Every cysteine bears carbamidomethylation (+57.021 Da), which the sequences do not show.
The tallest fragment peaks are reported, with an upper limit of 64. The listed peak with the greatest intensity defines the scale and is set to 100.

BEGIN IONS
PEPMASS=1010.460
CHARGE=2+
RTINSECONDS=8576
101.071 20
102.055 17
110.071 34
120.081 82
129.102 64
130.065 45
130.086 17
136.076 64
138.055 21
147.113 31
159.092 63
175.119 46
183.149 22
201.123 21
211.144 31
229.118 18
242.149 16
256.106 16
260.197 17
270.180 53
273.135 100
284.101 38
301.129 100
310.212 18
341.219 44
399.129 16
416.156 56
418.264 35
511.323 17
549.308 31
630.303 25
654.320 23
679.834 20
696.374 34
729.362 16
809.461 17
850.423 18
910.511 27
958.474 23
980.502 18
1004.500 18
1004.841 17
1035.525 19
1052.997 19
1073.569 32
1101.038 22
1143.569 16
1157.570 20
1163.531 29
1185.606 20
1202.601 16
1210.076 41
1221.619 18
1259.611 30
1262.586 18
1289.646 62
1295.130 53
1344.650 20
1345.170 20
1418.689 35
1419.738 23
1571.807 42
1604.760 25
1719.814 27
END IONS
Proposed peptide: NWDWESEYTLFMSALK
ID confidence: near certain, 99%
Other possibilities: none close
Formula: C94H130N20O28S
Matched intensity: 50%
Source protein: Protein O-mannosyl-transferase TMTC3 (Tmtc3, Q8BRH0)
Position in protein: 430-445
Species: Mus musculus
Neutral mass: 2018.905 Da
Interpreted peaks: {"imm. E": 102.06, "imm. F": 120.08, "y1-H2O": 129.10, "y1-NH3": 130.09, "imm. Y": 136.08, "y1": 147.11, "imm. W": 159.09, "y2": 260.20, "a2": 273.14, "b2-NH3": 284.10, "b2": 301.13, "b3-NH3": 399.13, "b3": 416.16, "y4": 418.26, "y5": 549.31, "y6": 696.37, "y7": 809.46, "y8": 910.51, "y9": 1073.57, "y10": 1202.60, "y11": 1289.65, "y12": 1418.69, "y13": 1604.76, "y14": 1719.81}

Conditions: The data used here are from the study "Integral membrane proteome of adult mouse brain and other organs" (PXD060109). Derived from Mus musculus. Sample details: genotype: wild type; material: lung; extract: integral membrane fraction (carbonate-extracted); time: adult. Proteins were proteolysed with trypsin.